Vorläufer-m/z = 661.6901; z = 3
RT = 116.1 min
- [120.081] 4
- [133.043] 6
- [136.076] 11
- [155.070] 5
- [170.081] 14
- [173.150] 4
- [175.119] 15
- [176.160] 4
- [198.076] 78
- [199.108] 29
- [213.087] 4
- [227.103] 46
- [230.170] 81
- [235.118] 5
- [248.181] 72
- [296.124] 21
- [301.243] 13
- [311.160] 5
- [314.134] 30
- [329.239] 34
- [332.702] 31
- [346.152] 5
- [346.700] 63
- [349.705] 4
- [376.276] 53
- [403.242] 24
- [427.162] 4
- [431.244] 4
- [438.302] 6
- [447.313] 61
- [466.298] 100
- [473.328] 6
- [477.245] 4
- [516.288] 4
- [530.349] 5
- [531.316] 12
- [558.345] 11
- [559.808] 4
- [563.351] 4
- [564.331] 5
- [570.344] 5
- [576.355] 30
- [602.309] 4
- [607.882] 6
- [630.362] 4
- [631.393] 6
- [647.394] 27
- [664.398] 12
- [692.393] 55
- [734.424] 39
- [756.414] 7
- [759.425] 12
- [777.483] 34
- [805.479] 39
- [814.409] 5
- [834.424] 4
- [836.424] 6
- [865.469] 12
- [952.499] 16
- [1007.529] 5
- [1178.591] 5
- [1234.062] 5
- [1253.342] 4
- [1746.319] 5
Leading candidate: [TMT6plex]-VHPEIPESMSAEAK[TMT6plex] 99%
Modifications: a TMT 6/10/11-plex tag on the N-terminus and a TMT 6/10/11-plex tag on K14
Chemical formula: C81[13C]8H145N19[15N]2O27S
Error: -3.2 ppm
Backbone bonds with an ion: 12 of 13
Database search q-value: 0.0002
From protein: Mitogen-activated protein kinase kinase kinase 5 (MAP3K5, Q99683)
Residues: 899-912
Taxon: Homo sapiens
Observed mass: 1982.048 Da
Residues the ladder does not order: P6-E7
Peak identities: 466.298 is b2, 230.170 is intact tag, 346.700 is b4++, 447.313 is y2, 692.393 is b4, 376.276 is y1, 227.103 is internal PE, 805.479 is b5, 734.424 is y5, 329.239 is b1, 777.483 is a5, 314.134 is internal PES, 576.355 is y3, 199.108 is internal PE-CO, 647.394 is y4, 403.242 is b5++, 296.124 is internal PES-H2O, 952.499 is y7, 301.243 is a1, 865.469 is y6, 664.398 is a4, 558.345 is y3-H2O, 438.302 is a2, 235.118 is internal HP, 1178.591 is y9, 563.351 is b3, 477.245 is internal HPEI, 559.808 is b8++, 630.362 is y4-NH3, 516.288 is b7++

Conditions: Taxonomy: Homo sapiens. Conditions of this sample: material: lung tissue; clinical group: never-smoker lung adenocarcinoma without EGFR or ALK alteration; extract: tryptic peptides, high-pH reversed-phase fraction, global proteome; fraction: 4. For digestion, trypsin was used. The mass spectrometer used was Q Exactive, with HCD as the fragmentation method.